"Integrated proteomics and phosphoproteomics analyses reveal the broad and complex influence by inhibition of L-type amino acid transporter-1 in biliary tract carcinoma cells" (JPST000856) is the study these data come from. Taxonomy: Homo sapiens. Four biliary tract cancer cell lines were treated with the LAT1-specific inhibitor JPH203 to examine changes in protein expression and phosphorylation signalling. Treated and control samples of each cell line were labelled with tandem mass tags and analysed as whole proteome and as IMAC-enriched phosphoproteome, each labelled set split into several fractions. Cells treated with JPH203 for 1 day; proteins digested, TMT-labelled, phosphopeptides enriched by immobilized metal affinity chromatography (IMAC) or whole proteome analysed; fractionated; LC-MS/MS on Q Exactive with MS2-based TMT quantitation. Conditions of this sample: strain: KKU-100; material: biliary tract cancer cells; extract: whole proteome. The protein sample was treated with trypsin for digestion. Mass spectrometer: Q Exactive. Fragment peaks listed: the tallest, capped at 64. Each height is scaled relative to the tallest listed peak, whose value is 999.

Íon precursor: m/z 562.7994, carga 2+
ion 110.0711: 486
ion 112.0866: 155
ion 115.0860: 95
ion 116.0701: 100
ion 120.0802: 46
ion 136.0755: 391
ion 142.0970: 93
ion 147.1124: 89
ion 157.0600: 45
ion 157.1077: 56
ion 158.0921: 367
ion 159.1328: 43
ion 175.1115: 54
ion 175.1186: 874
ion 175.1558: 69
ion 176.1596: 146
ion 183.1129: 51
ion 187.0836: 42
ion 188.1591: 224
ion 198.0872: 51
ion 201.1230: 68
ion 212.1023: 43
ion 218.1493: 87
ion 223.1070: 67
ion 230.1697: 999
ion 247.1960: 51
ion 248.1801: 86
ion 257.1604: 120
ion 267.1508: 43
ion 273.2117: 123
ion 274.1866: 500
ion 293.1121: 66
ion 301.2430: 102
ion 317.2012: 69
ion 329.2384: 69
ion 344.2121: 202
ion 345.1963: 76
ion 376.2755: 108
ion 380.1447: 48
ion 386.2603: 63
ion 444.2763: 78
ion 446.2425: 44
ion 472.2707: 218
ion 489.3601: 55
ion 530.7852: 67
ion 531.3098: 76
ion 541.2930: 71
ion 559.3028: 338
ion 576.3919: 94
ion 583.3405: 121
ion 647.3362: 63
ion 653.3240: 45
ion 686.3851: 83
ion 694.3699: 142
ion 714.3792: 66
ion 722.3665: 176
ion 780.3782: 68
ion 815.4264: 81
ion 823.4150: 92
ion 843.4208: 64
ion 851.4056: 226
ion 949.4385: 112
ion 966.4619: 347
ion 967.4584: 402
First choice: (+229.16)-NQSYEVR
How sure: 98%
Chemical formula: C45[13C]4H78N13[15N]O16; Cleavages seen: 6 of 6; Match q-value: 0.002; Precursor neutral mass: 1123.584 Da; Residues whose order the peaks leave open: none
Fragment assignments: 175.1186: y1; 274.1866: y2; 653.3240: y5; 344.2121: b1; 472.2707: b2; 559.3028: b3; 722.3665: b4; 851.4056: b5; 157.1077: y1-H2O; 158.0921: y1-NH3; 257.1604: y2-NH3; 541.2930: b3-H2O; 444.2763: a2; 531.3098: a3; 694.3699: a4; 823.4150: a5; 380.1447: internal SYE; 112.0866: R-NH3 immonium; 136.0755: Y immonium; 230.1697: intact tag